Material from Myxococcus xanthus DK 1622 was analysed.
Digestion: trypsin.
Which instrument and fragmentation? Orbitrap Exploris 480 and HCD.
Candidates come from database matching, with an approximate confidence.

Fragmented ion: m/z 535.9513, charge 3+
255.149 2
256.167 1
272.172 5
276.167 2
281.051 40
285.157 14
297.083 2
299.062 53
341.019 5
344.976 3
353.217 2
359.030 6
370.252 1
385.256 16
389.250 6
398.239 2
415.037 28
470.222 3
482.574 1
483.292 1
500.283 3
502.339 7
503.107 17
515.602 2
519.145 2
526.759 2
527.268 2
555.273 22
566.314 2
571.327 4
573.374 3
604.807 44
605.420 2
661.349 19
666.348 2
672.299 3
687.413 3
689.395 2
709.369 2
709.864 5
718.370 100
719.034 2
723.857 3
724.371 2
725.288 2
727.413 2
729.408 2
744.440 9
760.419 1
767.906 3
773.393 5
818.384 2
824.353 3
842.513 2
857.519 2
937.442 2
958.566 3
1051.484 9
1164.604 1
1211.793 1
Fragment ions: no ion series assigned
Peptide matches: no peptide assigned
Observed mass: 1604.832 Da